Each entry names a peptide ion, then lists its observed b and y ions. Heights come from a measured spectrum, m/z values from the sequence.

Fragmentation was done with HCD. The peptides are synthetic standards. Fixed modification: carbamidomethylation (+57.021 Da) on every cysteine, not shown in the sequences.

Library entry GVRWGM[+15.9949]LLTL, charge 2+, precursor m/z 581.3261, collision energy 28
- 132.10	12 (y1)
- 233.15	81 (y2)
- 313.20	10 (b3)
- 346.23	3 (y3)
- 352.17	9 (b6²⁺)
- 408.71	30 (b7²⁺)
- 465.25	15 (b8²⁺)
- 499.28	2 (b4)
- 515.78	55 (b9²⁺)
- 556.30	2 (b5)
- 703.33	25 (b6)
- 816.42	75 (b7)
- 849.45	1 (y7)
- 929.50	100 (b8)
- 1005.55	3 (y8)
- 1030.55	14 (b9)

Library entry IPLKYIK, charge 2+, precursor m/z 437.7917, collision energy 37
- 147.11	100 (y1)
- 211.14	45 (b2)
- 260.20	19 (y2)
- 381.25	96 (y6²⁺)
- 423.26	36 (y3)
- 551.36	45 (y4)
- 664.44	52 (y5)
- 761.49	29 (y6)

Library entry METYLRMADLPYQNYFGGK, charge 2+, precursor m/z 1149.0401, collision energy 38
- 147.11	4 (y1)
- 204.13	17 (y2)
- 261.09	6 (b2)
- 261.16	38 (y3)
- 362.14	4 (b3)
- 408.22	31 (y4)
- 556.25	5 (b9²⁺)
- 571.29	15 (y5)
- 638.29	5 (b5)
- 685.33	5 (y6)
- 794.39	6 (b6)
- 968.47	4 (y16²⁺)
- 1073.51	12 (y9)
- 1111.49	100 (b9)
- 1224.58	41 (b10)
- 1484.69	7 (b12)